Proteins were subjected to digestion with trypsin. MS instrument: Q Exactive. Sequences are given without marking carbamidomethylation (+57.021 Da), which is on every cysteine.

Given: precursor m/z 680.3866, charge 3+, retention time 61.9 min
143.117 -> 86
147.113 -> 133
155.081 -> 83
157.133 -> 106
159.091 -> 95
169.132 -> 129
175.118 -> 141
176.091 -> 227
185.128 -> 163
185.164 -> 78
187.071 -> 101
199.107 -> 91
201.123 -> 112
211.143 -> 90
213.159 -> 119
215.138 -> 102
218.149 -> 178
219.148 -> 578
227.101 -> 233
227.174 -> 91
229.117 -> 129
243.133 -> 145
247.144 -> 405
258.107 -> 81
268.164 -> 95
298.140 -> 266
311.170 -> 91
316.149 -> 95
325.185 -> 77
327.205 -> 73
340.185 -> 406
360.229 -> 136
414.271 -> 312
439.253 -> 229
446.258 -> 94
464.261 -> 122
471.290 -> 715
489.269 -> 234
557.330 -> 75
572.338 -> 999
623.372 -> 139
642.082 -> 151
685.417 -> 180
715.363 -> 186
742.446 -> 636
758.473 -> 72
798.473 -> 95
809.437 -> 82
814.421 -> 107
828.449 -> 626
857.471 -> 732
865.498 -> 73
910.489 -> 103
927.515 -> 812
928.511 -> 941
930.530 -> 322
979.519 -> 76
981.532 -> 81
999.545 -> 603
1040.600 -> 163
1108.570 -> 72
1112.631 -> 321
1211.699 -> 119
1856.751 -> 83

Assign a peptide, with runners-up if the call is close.
#1 FVLEPELVLAADGITGPVAK [very strong, 99%]

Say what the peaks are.
572.338 y6+
928.511 y10+
927.515 b8+
857.471 y9+
471.290 y5+
742.446 y8+
828.449 b7+
999.545 y11+
219.148 a2+
340.185 int. LEP
247.144 b2+
1112.631 y12+
414.271 y4+
489.269 b4+
227.101 int. EP
439.253 int. VLEP
715.363 b6+
685.417 y7+
218.149 y2+
1040.600 b9+
185.128 int. LA
243.133 int. LE
623.372 int. PELVLA
360.229 b3+
147.113 y1+
1211.699 y13+
213.159 int. VL
201.123 y2-NH3+
157.133 int. LA-CO
910.489 y10-H2O+
215.138 int. IT
187.071 int. AD
268.164 int. PVA
199.107 int. EP-CO
155.081 int. GP
258.107 int. AAD
981.532 y11-H2O+
185.164 int. VL-CO
325.185 int. GPVA

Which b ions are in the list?
b2, b3, b4, b6, b7, b8 and b9.

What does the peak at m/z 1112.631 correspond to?
The identity of the m/z 1112.631 peak is y12+: the last 12 residues (LAADGITGPVAK), charge 1+.

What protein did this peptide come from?
UDP-glucose ceramide glucosyltransferase-like 1 (UGGT2, A0A8C0YZV4), residues 1014 to 1033.